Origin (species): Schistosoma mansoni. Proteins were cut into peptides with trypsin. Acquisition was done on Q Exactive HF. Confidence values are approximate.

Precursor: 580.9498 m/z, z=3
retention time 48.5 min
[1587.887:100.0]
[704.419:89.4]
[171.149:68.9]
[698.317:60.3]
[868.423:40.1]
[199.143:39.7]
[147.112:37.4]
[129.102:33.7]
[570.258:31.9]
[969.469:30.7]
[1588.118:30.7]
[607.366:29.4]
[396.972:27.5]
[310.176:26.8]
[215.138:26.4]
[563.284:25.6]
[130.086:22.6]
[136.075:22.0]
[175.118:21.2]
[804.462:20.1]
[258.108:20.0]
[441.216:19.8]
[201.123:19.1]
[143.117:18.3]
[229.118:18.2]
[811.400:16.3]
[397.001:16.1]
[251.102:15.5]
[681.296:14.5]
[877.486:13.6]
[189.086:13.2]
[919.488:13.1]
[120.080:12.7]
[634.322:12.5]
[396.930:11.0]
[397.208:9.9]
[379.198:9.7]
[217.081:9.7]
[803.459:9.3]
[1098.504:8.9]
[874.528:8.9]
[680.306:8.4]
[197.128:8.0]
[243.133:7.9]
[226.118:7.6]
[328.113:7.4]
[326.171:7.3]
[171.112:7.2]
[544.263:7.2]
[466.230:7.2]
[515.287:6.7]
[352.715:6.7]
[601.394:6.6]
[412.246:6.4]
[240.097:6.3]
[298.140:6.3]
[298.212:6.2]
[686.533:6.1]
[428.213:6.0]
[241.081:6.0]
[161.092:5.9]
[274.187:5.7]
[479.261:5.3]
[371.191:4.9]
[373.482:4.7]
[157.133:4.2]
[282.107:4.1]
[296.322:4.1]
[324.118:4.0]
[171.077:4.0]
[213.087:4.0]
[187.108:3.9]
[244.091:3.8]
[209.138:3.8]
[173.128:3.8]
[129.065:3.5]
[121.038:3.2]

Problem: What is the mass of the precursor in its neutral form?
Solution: A neutral mass of 1739.828 Da follows from (m/z − 1.00728) × 3.

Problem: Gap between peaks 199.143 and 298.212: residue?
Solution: Delta = 99.069; match: valine (V) (residue mass 99.068).

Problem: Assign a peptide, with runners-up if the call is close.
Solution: VVVESEETGIQEMYK
Match confidence: 99%
Could also be: nothing close

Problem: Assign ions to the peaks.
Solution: 129.10 -> y1-18, 130.09 -> y1-17, 136.08 -> imm. Y, 147.11 -> y1, 171.15 -> a2, 199.14 -> b2, 298.21 -> b3, 310.18 -> y2, 371.19 -> internal IQE, 428.21 -> internal GIQE, 441.22 -> y3, 570.26 -> y4, 680.31 -> y5-18, 681.30 -> y5-17, 698.32 -> y5, 811.40 -> y6, 868.42 -> y7, 969.47 -> y8, 1098.50 -> y9

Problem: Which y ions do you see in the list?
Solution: y1, y2, y3, y4, y5, y6, y7, y8 and y9.

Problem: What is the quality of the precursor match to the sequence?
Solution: Referenced to the computed m/z of 580.9502, the error is -0.7 ppm.

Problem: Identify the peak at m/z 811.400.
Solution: m/z 811.400 is labelled y6, which refers to the last 6 residues (IQEMYK), charge 1+.

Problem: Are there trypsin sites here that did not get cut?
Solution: No site was missed.